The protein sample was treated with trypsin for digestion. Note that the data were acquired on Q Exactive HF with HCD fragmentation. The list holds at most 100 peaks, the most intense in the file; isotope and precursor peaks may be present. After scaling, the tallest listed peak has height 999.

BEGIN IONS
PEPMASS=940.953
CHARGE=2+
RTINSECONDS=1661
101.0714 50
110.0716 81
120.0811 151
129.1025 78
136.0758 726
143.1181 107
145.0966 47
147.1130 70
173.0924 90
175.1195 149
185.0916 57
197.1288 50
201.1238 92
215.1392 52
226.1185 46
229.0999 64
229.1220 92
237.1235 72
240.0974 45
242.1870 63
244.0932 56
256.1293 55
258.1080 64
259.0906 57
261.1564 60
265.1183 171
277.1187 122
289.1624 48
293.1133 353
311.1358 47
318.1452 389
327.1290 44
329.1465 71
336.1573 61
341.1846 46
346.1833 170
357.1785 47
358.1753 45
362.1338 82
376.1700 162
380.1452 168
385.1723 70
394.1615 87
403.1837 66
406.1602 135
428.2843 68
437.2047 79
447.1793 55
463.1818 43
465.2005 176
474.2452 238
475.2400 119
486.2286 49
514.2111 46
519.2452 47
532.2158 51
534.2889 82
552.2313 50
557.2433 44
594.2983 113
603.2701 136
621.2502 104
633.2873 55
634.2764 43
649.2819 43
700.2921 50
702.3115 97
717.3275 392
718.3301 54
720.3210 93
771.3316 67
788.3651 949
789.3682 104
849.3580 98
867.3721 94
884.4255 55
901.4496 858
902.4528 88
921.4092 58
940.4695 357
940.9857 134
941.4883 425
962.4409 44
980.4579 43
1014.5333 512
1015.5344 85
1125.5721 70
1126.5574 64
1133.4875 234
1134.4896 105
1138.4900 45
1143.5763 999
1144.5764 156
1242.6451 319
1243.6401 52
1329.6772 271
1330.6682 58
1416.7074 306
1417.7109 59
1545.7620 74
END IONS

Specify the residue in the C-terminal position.
Arginine (R).

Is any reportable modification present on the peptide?
None.

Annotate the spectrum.
  1143.58 y10
  788.37 y7
  901.45 y8
  136.08 imm. Y
  1014.53 y9
  717.33 y6
  318.15 b3-H2O
  293.11 internal-YE
  1242.65 y11
  1416.71 y13
  1329.68 y12
  474.25 y4
  465.20 b4
  265.12 internal-TY
  346.18 y3
  380.15 internal-YES
  1144.58 y10 isotope
  175.12 y1
  789.37 y7 isotope
  621.25 b6-H2O
  849.36 b8-H2O
  867.37 b8
  720.32 b7-H2O
  173.09 b2
  902.45 y8 isotope
  394.16 internal-TYE
  1015.53 y9 isotope
  362.13 internal-YES-H2O
  437.20 a4
  1545.76 y14
  237.12 internal-TY-CO
  1125.57 y10-H2O
  771.33 y7-NH3
  403.18 internal-ESSV
  258.11 internal-EQ
  1126.56 y10-NH3
  336.16 b3
  1417.71 y13 isotope
  244.09 internal-NE
  884.43 y8-NH3
  718.33 y6 isotope
  1243.64 y11 isotope
  101.07 imm. Q
  552.23 b5
  289.16 y2
  145.10 a2
  240.10 internal-EQ-H2O
  962.44 b9-H2O
  980.46 b9

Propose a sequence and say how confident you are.
ATYESSVEIIANEQGNR
P(correct): 0.99

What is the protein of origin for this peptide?
Ribosome-associated molecular chaperone SSB2 (SSB2, P40150), residues 22 to 38; the same sequence is also encoded elsewhere (other genes: 1).

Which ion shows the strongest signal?
It is y10 at m/z 1143.5763: the last 10 residues (EIIANEQGNR), charge 1+.